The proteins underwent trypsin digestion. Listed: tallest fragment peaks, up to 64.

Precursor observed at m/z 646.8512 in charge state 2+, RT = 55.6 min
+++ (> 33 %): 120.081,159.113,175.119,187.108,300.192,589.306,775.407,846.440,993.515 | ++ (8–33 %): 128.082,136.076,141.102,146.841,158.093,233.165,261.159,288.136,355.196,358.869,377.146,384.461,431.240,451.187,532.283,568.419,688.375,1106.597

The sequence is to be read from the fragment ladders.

The neutral mass calculated from the precursor m/z 646.8512 and charge 2+ is 1291.688 Da.

y series | from C-terminus | start H2O + H+ (19.018):
y1 175.119: +156.101 = R
y(n) 431.240: +256.121 = tentatively Q + Q
y(n) 532.283: +101.043 = T
y(n) 589.306: +57.023 = G
y(n) 688.375: +99.069 = V
y(n) 775.407: +87.032 = S
y(n) 846.440: +71.033 = A
y(n) 993.515: +147.075 = F
y(n) 1106.597: +113.082 = L/I
Beyond the last y ion, up to the whole peptide (MH+): 186.10 = a gap that fits W, or S + V (order open)

Reading from the N-terminal end, the b series starts at a proton (1.007):
b2 187.108: +186.101 = a gap that fits S + V (order open)
b3 300.192: +113.084 = L/I

These steps get as far as {186.101}LFASVGT{256.121}R, leaving the gaps open. L stands for leucine or isoleucine, which have the same mass.

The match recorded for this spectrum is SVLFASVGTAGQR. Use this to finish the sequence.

186.101: SV, 186.100 by calculation
256.121: AGQ, 256.117 by calculation
Calculated mass 1291.688 Da; observed 1291.688 Da.

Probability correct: 0.99
Peak identities: 120.081 [imm(F)], 158.093 [y1-NH3], 159.113 [a2], 175.119 [y1], 187.108 [b2], 233.165 [internal-LF-CO], 261.159 [internal-LF], 300.192 [b3], 431.240 [y4], 532.283 [y5], 589.306 [y6], 688.375 [y7], 775.407 [y8], 846.440 [y9], 993.515 [y10], 1106.597 [y11]